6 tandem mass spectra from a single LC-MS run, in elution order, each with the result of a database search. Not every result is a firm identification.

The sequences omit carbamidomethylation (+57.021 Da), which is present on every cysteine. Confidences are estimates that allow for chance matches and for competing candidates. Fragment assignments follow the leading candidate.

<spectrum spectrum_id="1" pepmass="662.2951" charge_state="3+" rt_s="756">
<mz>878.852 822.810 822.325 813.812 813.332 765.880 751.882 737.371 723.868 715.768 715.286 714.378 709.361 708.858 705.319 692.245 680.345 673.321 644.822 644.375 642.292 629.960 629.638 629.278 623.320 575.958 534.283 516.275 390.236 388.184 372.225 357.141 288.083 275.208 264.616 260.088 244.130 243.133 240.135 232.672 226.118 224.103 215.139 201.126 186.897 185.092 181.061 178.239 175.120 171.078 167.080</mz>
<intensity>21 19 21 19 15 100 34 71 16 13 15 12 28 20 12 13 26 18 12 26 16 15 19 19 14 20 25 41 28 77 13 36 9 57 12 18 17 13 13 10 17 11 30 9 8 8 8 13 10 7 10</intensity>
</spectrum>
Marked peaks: none made
Matches: not identified
Observed mass: 1983.863 Da

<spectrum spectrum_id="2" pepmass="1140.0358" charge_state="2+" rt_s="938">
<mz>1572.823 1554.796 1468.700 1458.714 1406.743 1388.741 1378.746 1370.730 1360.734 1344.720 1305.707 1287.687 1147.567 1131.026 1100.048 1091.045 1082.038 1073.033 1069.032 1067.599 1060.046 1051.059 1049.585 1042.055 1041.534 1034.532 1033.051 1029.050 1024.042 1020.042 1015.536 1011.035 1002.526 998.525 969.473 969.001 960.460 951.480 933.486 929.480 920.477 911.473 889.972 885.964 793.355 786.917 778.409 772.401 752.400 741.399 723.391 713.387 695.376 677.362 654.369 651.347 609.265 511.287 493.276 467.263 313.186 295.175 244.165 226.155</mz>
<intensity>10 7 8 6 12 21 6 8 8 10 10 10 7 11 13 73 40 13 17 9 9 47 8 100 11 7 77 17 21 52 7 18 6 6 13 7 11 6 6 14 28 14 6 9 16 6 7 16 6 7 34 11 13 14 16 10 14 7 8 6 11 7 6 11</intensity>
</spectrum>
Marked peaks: y2 244.165 | y5 609.265 | y7 793.355 | y13 1458.714 | b6 654.369 | b10 1147.567 | y2-H2O 226.155 | y3-H3PO4 313.186 | y5-H3PO4 511.287 | y7-H3PO4 695.376 | y9-H3PO4 933.486 | y10-H3PO4 1034.532 | y13-H3PO4 1360.734 | b7-H3PO4 723.391 | b10-H3PO4 1049.585 | b12-H3PO4 1287.687 | b13-H3PO4 1388.741 | b13-H2O 1468.700 | b15-H3PO4 1572.823 | b15-H3PO4^2+ 786.917 | b17-H3PO4^2+ 885.964 | b18-H3PO4^2+ 969.473 | prec-H3PO4^2+ 1091.045 | prec-H2O^2+ 1131.026
Matches:
- AQGQIRS(+79.97)PTKTHTPSPTS(+79.97)PK: 75%
- AQGQIRSPTKTHT(+79.97)PSPTS(+79.97)PK: 5%
The doubt is over which residue is modified.
Observed mass: 2278.057 Da

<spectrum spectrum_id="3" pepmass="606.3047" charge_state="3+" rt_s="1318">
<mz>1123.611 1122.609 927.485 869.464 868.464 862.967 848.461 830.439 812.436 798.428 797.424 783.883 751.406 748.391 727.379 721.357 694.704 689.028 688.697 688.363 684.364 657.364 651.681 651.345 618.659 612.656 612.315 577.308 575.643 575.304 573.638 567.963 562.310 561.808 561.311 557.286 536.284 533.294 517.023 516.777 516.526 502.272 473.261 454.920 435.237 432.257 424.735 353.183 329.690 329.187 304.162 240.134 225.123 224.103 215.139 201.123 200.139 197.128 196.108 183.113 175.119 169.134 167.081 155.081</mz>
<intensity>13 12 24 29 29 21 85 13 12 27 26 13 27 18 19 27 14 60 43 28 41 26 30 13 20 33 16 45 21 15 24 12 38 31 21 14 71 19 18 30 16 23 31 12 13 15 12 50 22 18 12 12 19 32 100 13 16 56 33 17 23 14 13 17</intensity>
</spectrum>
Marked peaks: y1 175.119 | y8 797.424 | y9 868.464 | y14-H2O^2+ 651.345 | y8 isotope 798.428 | y9 isotope 869.464
Matches:
- GQSGAPADAPPAASQAAPPR: 45%
Observed mass: 1815.892 Da

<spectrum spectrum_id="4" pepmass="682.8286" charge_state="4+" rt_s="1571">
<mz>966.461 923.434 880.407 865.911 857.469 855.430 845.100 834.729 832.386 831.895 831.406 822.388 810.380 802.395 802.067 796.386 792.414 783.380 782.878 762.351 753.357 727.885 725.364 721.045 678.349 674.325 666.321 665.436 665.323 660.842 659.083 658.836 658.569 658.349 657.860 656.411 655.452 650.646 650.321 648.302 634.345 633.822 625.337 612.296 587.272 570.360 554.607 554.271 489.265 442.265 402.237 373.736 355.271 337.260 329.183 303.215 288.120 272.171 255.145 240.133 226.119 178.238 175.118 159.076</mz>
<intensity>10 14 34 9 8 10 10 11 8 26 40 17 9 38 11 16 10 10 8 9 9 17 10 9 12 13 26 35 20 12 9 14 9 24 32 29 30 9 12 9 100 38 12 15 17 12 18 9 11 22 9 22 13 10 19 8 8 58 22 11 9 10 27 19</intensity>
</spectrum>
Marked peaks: none made
Matches: unknown
Observed mass: 2727.285 Da

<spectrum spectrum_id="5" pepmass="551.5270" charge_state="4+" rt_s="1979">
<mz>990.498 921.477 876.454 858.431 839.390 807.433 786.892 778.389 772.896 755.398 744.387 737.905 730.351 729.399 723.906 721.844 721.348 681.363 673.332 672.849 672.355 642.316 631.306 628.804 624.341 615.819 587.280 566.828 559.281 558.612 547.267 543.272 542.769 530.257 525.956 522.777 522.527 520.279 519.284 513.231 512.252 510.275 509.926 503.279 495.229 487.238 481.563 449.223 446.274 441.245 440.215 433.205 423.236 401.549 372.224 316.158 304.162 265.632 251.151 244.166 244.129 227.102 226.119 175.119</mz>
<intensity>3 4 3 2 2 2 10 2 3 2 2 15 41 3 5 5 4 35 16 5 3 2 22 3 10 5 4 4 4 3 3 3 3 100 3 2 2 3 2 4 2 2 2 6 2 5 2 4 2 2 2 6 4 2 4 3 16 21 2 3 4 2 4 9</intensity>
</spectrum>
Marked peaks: y8 876.454 | y10^2+ 522.777 | y11^2+ 615.819 | b4 487.238 | b4^2+ 244.129 | b11^2+ 628.804 | y8-H2O 858.431 | prec-NH3^4+ 547.267
Matches:
- LRGCSRGDAWPASEPVMVSK: 45%
Observed mass: 2202.079 Da

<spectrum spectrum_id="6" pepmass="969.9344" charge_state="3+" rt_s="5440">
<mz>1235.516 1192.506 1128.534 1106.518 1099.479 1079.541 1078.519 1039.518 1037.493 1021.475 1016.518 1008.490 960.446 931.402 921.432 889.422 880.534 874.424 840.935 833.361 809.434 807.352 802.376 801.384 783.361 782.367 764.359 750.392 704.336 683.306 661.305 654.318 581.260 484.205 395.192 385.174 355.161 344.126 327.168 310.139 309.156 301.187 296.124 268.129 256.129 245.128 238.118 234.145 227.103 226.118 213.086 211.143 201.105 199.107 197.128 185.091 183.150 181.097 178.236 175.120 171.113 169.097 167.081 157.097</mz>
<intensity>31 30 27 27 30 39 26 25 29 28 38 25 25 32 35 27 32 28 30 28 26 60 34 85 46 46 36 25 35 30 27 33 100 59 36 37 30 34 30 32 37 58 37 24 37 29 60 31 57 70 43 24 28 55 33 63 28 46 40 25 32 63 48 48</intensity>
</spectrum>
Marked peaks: none made
Matches: unassigned
Observed mass: 2906.781 Da

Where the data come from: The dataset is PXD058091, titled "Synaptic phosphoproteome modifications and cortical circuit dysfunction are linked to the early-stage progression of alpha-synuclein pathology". The sample derives from Mus musculus. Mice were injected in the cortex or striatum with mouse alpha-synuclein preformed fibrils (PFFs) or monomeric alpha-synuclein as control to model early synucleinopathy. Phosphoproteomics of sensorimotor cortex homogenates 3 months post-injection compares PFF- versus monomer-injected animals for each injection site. The sample: strain: C57; material: sensorimotor cortex homogenate; treatment: monomeric alpha-synuclein (control); time: 3 months post-injection; extract: phosphopeptide enrichment (PolyMAC). The proteins were cleaved with trypsin. Which instrument and fragmentation? Orbitrap Fusion Lumos and HCD.